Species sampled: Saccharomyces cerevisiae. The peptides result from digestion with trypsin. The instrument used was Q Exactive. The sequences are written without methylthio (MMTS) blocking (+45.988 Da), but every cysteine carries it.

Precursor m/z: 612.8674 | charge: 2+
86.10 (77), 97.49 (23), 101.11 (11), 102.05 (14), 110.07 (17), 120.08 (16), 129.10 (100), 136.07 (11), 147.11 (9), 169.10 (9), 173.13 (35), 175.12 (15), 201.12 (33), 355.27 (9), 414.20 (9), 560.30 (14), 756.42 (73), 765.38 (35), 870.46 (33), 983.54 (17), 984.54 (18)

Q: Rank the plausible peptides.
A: KLLNPVGLQDK
P(correct): 99%

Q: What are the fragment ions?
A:
* 147.11 = y1
* 560.30 = y5
* 756.42 = y7
* 870.46 = y8
* 983.54 = y9
* 355.27 = b3
* 129.10 = y1-18
* 101.11 = a1
* 414.20 = internal GLQD
* 86.10 = imm L/I
* 984.54 = y9 isotope

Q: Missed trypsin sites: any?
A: 1 missed, following K1.

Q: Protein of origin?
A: Phosphoacetylglucosamine mutase (PCM1, P38628), residues 496 to 506.

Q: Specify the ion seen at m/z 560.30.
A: The m/z 560.30 peak is y5, meaning the last 5 residues (GLQDK), charge 1+.

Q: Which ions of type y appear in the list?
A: y1, y5, y7, y8 and y9.